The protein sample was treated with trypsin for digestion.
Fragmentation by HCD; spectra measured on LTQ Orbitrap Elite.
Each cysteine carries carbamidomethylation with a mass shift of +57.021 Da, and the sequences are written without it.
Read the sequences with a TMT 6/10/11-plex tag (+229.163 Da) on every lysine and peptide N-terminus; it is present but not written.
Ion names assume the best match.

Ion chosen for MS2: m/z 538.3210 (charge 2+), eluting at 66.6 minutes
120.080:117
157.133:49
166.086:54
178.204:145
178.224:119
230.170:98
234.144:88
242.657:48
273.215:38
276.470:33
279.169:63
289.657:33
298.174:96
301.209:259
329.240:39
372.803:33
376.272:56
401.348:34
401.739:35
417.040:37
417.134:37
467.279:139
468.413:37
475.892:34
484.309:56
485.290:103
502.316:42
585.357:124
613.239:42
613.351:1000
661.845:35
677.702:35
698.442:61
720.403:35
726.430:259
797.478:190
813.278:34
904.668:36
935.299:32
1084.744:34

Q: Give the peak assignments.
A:
y1 +F: 166.086
y2 +L: 279.169
b1 +A: 301.209
b3 +PS: 485.290
b4 +Q: 613.351
b5 +L: 726.430
b6 +A: 797.478
b3-H2O: 467.279
a1: 273.215
a4: 585.357
a5: 698.442
imm(F): 120.080
whole tag: 230.170

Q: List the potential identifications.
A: APSQLALF [0.99]

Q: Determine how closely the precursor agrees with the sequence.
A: Theoretical m/z 538.3211; mass error -0.2 ppm.